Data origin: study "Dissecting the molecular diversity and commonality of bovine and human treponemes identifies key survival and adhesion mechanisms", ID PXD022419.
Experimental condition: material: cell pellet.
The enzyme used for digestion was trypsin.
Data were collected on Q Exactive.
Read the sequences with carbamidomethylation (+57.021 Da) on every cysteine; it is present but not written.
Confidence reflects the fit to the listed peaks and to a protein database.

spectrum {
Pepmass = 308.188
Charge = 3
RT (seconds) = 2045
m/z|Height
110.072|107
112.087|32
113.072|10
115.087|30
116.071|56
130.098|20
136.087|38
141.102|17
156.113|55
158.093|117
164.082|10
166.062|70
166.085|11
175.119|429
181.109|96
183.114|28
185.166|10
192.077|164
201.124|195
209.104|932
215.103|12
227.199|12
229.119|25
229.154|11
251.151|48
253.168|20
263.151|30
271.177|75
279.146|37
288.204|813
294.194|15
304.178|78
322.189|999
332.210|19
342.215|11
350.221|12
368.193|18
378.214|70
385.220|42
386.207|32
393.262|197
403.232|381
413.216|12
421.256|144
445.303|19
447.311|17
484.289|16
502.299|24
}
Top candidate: AHLVVDLR
Confidence: 99%
PTMs: none
Molecular formula: C41H71N13O11
Matched intensity: 86%
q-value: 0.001
Measured neutral mass: 921.542 Da
Interpreted peaks: immonium H (110.07), immonium R-NH3 (112.09), y1-NH3+ (158.09), y1+ (175.12), a2+ (181.11), internal DL-CO (201.12), b2+ (209.10), internal VD (215.10), internal DL (229.12), internal HL (251.15), y2-NH3+ (271.18), y2+ (288.20), a3+ (294.19), b3-H2O+ (304.18), b3+ (322.19), internal HLV (350.22), y3-H2O+ (385.22), y3-NH3+ (386.21), a4+ (393.26), y3+ (403.23), b4+ (421.26), y4-H2O+ (484.29), y4+ (502.30)